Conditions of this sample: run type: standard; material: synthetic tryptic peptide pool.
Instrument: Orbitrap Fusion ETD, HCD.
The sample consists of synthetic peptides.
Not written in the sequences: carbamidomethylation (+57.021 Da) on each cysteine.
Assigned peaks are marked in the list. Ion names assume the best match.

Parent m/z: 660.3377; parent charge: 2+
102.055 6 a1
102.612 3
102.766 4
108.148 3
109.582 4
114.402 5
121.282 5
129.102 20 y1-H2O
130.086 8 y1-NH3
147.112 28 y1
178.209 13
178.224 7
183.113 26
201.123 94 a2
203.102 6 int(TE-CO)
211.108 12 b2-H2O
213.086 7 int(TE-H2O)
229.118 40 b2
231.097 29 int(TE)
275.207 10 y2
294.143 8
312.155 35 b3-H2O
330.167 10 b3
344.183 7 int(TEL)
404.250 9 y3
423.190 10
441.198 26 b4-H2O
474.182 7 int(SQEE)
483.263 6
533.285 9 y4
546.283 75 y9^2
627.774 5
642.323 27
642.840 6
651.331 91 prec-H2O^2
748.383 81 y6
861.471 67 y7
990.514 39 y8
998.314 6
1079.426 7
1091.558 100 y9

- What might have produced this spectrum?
  EVTELSQEEKK
Conf.: 99%

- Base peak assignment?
  The annotation at m/z 1091.558 is y9, which stands for the last 9 residues (TELSQEEKK), charge 1+.

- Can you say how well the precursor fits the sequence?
  The computed m/z is 660.3381; the error is therefore -0.6 ppm.